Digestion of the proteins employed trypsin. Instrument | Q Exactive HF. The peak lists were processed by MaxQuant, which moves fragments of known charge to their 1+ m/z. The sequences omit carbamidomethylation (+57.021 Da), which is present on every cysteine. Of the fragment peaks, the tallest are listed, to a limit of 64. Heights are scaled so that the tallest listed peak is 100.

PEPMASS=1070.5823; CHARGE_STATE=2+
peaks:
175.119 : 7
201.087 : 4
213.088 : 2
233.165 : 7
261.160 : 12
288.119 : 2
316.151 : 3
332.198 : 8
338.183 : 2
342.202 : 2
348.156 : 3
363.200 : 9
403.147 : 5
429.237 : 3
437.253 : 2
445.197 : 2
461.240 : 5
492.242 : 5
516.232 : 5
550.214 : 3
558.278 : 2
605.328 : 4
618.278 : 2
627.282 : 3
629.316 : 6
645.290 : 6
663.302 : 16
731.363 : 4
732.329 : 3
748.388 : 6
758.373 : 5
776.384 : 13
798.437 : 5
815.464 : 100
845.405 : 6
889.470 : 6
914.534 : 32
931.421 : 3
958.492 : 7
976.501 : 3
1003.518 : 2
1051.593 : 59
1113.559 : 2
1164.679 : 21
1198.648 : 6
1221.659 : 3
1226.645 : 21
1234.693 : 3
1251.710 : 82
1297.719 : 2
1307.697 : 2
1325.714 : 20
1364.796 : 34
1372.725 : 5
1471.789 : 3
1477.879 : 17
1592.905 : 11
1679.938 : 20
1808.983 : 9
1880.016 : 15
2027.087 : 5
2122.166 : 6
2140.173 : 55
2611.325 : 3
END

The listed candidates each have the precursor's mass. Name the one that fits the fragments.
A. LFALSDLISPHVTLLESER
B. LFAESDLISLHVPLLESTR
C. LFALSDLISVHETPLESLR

B, that is, LFAESDLISLHVPLLESTR.

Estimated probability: 0.99
Peak labels: 175.12 [y1], 363.20 [y3], 492.24 [y4], 605.33 [y5], 815.46 [y7], 914.53 [y8], 1051.59 [y9], 1164.68 [y10], 1251.71 [y11], 1364.80 [y12], 1477.88 [y13], 1592.91 [y14], 1679.94 [y15], 1808.98 [y16], 1880.02 [y17], 2027.09 [y18], 261.16 [b2], 332.20 [b3], 461.24 [b4], 663.30 [b6], 776.38 [b7], 889.47 [b8], 976.50 [b9], 1226.65 [b11], 1325.71 [b12], 798.44 [y7-17], 1234.69 [y11-17], 645.29 [b6-18], 758.37 [b7-18], 958.49 [b9-18], 1307.70 [b12-18], 233.17 [a2], 748.39 [a7], 1198.65 [a11], 1297.72 [a12], 2140.17 [precursor], 201.09 [AE internal], 288.12 [AES internal], 316.15 [SDL internal], 338.18 [SLH internal], 342.20 [DLI internal], 348.16 [FAE internal], 403.15 [AESD internal], 429.24 [SDLI internal], 437.25 [SLHV internal], 445.20 [ESDL internal]